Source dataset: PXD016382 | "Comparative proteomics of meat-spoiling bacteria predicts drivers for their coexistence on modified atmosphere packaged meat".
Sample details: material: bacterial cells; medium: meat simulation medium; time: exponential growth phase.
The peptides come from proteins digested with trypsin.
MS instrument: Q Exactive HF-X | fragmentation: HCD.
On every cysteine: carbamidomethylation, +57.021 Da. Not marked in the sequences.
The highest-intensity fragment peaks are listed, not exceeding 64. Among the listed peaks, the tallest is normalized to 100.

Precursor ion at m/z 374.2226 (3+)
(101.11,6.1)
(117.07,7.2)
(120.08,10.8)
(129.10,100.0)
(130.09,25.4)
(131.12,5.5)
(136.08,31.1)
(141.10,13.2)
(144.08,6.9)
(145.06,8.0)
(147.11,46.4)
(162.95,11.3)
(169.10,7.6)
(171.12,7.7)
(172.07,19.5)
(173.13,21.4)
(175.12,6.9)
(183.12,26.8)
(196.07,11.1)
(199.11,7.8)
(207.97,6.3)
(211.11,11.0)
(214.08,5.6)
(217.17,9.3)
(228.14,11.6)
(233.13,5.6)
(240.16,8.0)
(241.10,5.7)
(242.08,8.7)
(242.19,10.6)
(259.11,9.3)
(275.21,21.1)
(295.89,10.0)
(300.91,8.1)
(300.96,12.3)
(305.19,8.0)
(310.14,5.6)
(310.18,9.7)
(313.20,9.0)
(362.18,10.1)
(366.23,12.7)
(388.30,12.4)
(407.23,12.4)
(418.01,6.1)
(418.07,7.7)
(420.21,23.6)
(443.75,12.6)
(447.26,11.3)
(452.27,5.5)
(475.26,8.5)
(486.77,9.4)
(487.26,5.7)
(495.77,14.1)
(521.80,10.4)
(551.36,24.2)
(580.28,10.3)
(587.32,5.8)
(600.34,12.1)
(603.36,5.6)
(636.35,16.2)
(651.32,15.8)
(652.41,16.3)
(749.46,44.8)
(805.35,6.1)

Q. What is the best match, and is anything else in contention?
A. LNGSPTYIKK, 0.99

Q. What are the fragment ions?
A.
147.11	y1
275.21	y2
388.30	y3
551.36	y4
652.41	y5
749.46	y6
447.26	y8^2+
228.14	b2
129.10	y1-H2O
130.09	y1-NH3
366.23	y6-H2O^2+
495.77	y9-NH3^2+
211.11	b2-NH3
241.10	internal-NGS-H2O
259.11	internal-NGS
362.18	internal-PTY
475.26	internal-PTYI
603.36	internal-PTYIK
101.11	imm(K)
136.08	imm(Y)